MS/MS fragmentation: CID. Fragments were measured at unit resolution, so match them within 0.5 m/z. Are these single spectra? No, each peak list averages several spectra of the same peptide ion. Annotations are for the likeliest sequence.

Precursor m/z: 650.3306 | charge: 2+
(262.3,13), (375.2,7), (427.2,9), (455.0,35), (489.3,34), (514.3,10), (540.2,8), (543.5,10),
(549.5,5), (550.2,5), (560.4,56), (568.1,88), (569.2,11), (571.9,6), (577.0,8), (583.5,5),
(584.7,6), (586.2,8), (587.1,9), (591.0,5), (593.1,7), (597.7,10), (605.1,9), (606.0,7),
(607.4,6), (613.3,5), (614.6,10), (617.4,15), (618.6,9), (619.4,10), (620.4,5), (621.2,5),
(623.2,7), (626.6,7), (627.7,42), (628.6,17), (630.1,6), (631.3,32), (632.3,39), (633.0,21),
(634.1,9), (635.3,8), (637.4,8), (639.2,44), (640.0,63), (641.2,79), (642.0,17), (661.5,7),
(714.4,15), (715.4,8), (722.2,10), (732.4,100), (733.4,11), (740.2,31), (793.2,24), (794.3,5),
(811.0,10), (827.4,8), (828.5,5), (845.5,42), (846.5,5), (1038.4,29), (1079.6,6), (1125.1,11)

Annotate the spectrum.
262.3 y2 +SR
375.2 y3 +L
489.3 y4 +N
560.4 y5 +A
732.4 y7 +AT
845.5 y8 +I
455.0 b4
568.1 b5 +I
639.2 b6 +A
740.2 b7 +T
1038.4 b10 +ANL
827.4 y8-H2O
550.2 b5-H2O
621.2 b6-H2O
722.2 b7-H2O
793.2 b8-H2O
427.2 a4
540.2 a5
641.2 prec-H2O++
569.2 b5 isotope
733.4 y7 isotope
846.5 y8 isotope

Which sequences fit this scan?
Q[Gln->pyro-Glu]EDVIATANLSR
Reliability: 0.99

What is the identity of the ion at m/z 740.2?
m/z 740.2 is b7: the first 7 residues (QEDVIAT), charge 1+.

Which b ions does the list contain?
b4, b5, b6, b7 and b10.